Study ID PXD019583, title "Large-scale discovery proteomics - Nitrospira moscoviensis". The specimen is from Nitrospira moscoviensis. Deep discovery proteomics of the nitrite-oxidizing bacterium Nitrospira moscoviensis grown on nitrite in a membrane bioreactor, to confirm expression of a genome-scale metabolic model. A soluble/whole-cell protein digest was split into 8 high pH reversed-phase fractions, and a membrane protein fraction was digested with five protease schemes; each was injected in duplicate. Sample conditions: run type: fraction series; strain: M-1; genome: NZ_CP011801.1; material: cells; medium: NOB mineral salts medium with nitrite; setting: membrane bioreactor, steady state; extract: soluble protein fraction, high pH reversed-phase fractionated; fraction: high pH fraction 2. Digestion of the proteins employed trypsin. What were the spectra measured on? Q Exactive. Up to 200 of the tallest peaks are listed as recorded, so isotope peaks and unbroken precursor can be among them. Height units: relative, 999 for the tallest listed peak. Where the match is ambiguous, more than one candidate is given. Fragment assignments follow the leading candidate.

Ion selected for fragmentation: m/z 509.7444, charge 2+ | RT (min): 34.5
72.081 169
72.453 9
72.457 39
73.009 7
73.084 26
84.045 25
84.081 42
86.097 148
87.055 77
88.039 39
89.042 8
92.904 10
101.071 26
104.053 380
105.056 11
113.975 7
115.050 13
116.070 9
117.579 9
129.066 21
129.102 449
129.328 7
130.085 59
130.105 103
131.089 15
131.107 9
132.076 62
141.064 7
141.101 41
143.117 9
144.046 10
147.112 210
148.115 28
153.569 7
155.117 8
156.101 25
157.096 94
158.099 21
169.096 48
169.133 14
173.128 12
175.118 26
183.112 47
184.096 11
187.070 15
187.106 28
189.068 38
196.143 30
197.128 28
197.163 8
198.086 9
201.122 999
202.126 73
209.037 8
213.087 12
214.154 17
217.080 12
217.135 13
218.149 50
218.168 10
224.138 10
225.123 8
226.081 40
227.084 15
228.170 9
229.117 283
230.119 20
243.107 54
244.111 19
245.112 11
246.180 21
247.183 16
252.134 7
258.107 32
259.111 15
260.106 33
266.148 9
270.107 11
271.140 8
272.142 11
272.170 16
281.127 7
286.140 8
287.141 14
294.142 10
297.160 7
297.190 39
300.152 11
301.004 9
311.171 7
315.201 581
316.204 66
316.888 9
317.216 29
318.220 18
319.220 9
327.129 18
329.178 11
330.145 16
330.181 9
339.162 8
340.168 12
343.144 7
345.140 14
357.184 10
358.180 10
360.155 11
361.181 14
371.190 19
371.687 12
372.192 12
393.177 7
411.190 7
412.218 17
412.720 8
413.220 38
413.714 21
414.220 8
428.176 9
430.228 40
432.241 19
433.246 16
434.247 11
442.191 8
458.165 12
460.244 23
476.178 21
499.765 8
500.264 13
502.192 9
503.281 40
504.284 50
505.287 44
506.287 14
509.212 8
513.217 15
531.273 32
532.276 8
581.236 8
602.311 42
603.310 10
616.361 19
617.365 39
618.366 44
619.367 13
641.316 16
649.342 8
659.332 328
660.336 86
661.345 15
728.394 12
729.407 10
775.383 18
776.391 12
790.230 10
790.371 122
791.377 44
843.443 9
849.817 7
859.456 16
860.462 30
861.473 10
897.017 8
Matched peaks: y1 = 147.112, y2 = 218.149, y3 = 315.201, y4 = 430.228, y5 = 531.273, y6 = 602.311, y7 = 659.332, y8 = 790.371, b2 = 229.117, b3 = 360.155, y1-H2O = 129.102, y1-NH3 = 130.085, y3-H2O = 297.190, y4-H2O = 412.218, y7-H2O = 641.316, a1 = 88.039, a2 = 201.122, int(GA-CO) = 101.071, int(GA) = 129.066, int(PA-CO) = 141.101, int(PA) = 169.096, int(MG) = 189.068, int(DP) = 213.087, int(TD) = 217.080, int(MGA) = 260.106, int(GATD) = 345.140, imm(K-NH3) = 84.081, imm(L/I) = 86.097, imm(M) = 104.053, a1 isotope = 89.042, imm(M) isotope = 105.056, y1-H2O isotope = 130.105, y1-NH3 isotope = 131.089, y1-H2O 2nd isotope = 131.107, y1 isotope = 148.115, a2 isotope = 202.126, b2 isotope = 230.119, y3 isotope = 316.204, y5 isotope = 532.276, y6 isotope = 603.310, y7 isotope = 660.336, y7 2nd isotope = 661.345, y8 isotope = 791.377
ID: DLMGATDPAK
Estimated confidence: 0.99
Modified residues: none
Elemental formula: C42H71N11O16S
Monoisotopic mass: 1017.4801 Da
Intensity explained: 68%
Organism: Nitrospira moscoviensis
Residues the ladder does not order: D1-L2